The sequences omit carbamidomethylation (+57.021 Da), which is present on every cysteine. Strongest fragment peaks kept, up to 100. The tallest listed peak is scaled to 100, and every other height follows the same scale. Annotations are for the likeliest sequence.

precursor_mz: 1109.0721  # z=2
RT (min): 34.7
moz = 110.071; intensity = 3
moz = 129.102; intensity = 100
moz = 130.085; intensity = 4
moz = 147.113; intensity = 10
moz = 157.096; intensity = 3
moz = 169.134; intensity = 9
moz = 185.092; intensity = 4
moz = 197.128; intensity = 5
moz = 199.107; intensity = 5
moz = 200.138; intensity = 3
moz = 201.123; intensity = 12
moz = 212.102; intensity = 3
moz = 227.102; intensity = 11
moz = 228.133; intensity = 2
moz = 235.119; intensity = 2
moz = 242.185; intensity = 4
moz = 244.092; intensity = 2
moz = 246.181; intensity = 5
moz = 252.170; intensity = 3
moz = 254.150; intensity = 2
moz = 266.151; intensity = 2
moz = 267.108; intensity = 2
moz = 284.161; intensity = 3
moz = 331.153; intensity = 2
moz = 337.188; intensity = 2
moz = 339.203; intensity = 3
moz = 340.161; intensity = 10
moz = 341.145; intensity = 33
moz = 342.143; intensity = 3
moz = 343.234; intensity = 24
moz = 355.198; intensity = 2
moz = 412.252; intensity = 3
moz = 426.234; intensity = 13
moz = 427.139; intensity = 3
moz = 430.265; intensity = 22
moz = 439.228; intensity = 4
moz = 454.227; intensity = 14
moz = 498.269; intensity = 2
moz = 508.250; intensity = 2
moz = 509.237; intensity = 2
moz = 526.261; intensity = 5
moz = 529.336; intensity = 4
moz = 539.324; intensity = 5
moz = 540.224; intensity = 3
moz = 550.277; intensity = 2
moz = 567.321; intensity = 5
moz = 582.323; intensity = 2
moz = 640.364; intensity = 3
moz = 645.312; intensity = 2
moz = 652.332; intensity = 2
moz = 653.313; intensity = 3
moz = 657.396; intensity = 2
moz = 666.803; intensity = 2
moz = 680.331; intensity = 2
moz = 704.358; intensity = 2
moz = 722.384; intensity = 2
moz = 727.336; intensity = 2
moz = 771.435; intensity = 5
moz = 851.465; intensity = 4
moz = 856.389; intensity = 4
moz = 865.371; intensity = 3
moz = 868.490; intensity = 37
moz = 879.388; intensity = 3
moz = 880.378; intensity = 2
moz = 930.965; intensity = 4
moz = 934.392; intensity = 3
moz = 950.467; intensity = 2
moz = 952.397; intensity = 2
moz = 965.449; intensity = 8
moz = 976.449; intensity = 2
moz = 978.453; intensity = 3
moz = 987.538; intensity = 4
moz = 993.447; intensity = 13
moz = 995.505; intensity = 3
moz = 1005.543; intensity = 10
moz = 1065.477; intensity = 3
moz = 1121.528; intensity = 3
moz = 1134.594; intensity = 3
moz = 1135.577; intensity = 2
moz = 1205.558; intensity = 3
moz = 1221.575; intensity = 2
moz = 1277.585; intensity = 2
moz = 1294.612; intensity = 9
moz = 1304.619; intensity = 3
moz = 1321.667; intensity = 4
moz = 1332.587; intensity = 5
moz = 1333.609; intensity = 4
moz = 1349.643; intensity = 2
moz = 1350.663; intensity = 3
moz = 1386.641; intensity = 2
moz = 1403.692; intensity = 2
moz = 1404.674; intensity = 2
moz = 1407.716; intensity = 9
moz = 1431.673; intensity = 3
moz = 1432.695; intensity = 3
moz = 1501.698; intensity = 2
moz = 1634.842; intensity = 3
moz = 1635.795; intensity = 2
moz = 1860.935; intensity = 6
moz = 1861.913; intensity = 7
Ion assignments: 147.11 is y1; 246.18 is y2; 343.23 is y3; 430.27 is y4; 529.34 is y5; 657.40 is y6; 771.44 is y7; 868.49 is y8; 1005.54 is y9; 1134.59 is y10; 1294.61 is y11; 1407.72 is y12; 704.36 is y12^2+; 1634.84 is y14; 1860.94 is y16; 930.97 is y16^2+; 1349.64 is b11; 129.10 is y1-18; 130.09 is y1-17; 412.25 is y4-18; 640.36 is y6-17; 851.47 is y8-17; 987.54 is y9-18; 1277.59 is y11-17; 339.20 is b3-18; 680.33 is b6-17; 201.12 is a2; 1321.67 is a11; 266.15 is int(VSP-18); 284.16 is int(VSP); 337.19 is int(KPE-18); 340.16 is int(PNQ); 341.15 is int(PEN); 355.20 is int(KPE); 427.14 is int(CEH); 439.23 is int(PNQV); 454.23 is int(PENI); 526.26 is int(PNQVS); 540.22 is int(LCEH); 110.07 is imm H
Putative IDs:
- DLKPENILCEHPNQVSPVK [0.99]
Precursor mass error: +1.7 ppm
Cleavages seen: 14 of 18
Precursor neutral mass: 2216.130 Da

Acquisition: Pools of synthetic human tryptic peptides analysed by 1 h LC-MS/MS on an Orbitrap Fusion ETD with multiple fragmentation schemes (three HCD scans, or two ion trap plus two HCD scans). Sample details: run type: standard. Precursor fragmentation: HCD. These are synthetic peptides, not a digest.